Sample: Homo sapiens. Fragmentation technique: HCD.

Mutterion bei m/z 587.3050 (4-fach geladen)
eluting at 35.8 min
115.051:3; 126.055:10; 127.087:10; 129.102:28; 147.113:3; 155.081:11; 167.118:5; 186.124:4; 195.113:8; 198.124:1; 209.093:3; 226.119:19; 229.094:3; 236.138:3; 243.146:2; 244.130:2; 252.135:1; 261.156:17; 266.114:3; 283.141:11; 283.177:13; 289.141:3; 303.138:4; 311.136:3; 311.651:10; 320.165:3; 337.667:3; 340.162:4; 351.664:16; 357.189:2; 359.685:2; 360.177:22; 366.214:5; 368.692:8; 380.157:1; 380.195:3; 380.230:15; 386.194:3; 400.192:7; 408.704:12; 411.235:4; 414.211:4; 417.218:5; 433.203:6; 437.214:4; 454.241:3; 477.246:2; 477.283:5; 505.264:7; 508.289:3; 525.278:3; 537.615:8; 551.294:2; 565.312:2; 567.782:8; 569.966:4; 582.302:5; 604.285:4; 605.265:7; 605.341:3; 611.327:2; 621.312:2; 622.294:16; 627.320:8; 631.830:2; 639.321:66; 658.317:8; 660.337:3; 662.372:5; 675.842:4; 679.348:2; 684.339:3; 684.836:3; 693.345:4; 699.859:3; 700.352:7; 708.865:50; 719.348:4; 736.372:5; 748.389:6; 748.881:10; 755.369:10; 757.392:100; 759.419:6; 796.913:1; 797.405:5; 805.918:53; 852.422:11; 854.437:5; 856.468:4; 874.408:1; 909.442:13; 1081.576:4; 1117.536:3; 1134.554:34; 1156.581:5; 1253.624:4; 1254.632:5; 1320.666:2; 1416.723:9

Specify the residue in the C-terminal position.
K (lysine).

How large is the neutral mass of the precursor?
Neutral mass = 4 × (m/z − 1.00728) = 2345.191 Da.

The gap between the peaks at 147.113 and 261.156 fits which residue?
Delta = 114.043; match: asparagine (N) (residue mass 114.043).

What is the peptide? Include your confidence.
GGNKPQGPPPPGKPQGPPPQGDNK (99%)

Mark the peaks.
115.051: b2 | 127.087: internal-GP-CO | 129.102: y1-H2O | 147.113: y1 | 155.081: internal-GP | 167.118: internal-PP-CO | 186.124: internal-GK | 195.113: internal-PP | 198.124: internal-PQ-CO | 226.119: internal-PQ | 229.094: b3 | 243.146: y2-H2O | 244.130: y2-NH3 | 252.135: internal-GPP | 261.156: y2 | 283.141: b6-NH3++ | 283.177: internal-PGK | 311.651: b7-NH3++ | 320.165: b7++ | 340.162: b4-NH3 | 357.189: b4 | 359.685: b8-H2O++ | 360.177: b8-NH3++ | 368.692: b8++ | 380.195: internal-PQGP | 380.230: internal-PPGK | 408.704: b9-NH3++ | 411.235: internal-KPQG | 417.218: b9++ | 433.203: y4 | 437.214: b5-NH3 | 454.241: b5 | 477.246: internal-PQGPP | 477.283: internal-PPPGK | 505.264: y15+++ | 508.289: internal-PGKPQ | 537.615: y16+++ | 565.312: internal-PGKPQG | 567.782: y11++ | 569.966: y17+++ | 582.302: b6 | 605.341: internal-PPGKPQ | 611.327: a7 | 621.312: b7-H2O | 622.294: b7-NH3 | 631.830: y12++ | 639.321: b7 | 658.317: y6 | 660.337: y13++ | 699.859: y14-H2O++ | 700.352: y14-NH3++ | 708.865: y14++ | 719.348: b8-NH3 | 736.372: b8 | 748.389: y15-H2O++ | 748.881: y15-NH3++ | 755.369: y7 | 757.392: y15++ | 796.913: y16-H2O++ | 797.405: y16-NH3++ | 805.918: y16++ | 852.422: y8 | 854.437: y17++ | 909.442: y9 | 1117.536: y11-NH3 | 1134.554: y11 | 1416.723: y14

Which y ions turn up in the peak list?
y1, y2, y4, y6, y7, y8, y9, y11, y12, y13, y14, y15, y16 and y17.

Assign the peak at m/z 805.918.
Peak at m/z 805.918, assigned y16++: the last 16 residues (PPPGKPQGPPPQGDNK), charge 2+.

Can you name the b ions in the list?
b2, b3, b4, b5, b6, b7, b8 and b9.